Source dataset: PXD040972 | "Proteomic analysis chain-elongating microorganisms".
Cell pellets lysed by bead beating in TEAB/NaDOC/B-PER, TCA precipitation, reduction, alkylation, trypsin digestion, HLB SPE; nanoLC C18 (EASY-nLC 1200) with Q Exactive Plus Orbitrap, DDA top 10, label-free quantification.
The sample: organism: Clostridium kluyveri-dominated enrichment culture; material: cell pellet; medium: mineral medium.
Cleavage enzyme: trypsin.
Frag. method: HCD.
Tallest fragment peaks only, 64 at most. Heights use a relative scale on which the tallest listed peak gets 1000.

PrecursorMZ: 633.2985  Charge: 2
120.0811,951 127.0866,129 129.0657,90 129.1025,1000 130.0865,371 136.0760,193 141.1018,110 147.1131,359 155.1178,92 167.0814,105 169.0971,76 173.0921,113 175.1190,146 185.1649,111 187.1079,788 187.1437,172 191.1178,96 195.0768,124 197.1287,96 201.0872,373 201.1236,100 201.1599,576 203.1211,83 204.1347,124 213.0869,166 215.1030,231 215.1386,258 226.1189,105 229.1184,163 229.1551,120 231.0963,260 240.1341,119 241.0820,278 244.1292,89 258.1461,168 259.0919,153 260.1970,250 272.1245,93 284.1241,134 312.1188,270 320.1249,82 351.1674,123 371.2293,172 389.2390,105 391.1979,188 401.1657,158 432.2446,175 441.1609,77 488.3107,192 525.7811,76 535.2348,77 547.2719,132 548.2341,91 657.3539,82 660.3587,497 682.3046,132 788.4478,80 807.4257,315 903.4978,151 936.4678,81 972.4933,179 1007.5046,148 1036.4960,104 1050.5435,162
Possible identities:
1) EEAEFGDVEIK, confident, 99%
Elemental formula: C55H84N12O22; Calculated mass: 1264.5823 Da; Precursor mass error: +0.1 ppm; Matched intensity: 45%; Backbone bonds with an ion: 8 of 10; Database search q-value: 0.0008; Observed mass: 1264.582 Da
Peak identities:
120.0811: imm. F
129.1025: y1-H2O
130.0865: y1-NH3
147.1131: y1
231.0963: a2
241.0820: b2-H2O
259.0919: b2
260.1970: y2
272.1245: GDV internal
312.1188: b3-H2O
320.1249: FGD internal
371.2293: y3-H2O
389.2390: y3
401.1657: GDVE internal
441.1609: b4-H2O
488.3107: y4
660.3587: y6
807.4257: y7
936.4678: y8
1007.5046: y9